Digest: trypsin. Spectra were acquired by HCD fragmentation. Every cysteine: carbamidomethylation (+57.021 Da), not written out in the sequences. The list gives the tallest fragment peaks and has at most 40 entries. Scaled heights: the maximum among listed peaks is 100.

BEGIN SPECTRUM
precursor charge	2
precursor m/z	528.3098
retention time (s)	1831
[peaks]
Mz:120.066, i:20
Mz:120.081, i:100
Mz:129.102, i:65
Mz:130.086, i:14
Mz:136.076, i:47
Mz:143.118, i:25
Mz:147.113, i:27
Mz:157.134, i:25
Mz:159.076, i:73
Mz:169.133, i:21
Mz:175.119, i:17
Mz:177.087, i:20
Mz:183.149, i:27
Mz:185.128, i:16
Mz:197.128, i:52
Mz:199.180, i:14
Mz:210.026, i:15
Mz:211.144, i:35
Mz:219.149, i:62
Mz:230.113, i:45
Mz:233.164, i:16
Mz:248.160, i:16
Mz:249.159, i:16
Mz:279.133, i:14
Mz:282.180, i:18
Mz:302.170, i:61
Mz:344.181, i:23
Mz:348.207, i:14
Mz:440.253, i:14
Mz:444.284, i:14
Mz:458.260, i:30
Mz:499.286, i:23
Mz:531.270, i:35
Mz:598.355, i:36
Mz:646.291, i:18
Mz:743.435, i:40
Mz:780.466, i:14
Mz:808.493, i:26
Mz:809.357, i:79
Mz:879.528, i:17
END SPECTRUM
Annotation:
120.066 → y1
177.087 → y2
458.260 → y5
499.286 → b5
598.355 → b6
348.207 → b7 2+
808.493 → b8
879.528 → b9
159.076 → y2-H2O
230.113 → y3-H2O
440.253 → y5-H2O
282.180 → int(PLA)
Top candidate: VDKGVVPLAGT, probability 0.99
Modifications: none
Monoisotopic mass: 1054.6023 Da
Error: +2.6 ppm
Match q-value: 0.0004
From protein: Fructose-bisphosphate aldolase (AWC38_SpisGene17510, A0A2B4RNP2)
Location: 115-125
Measured neutral mass: 1054.605 Da
Specificity: one end was not made by the enzyme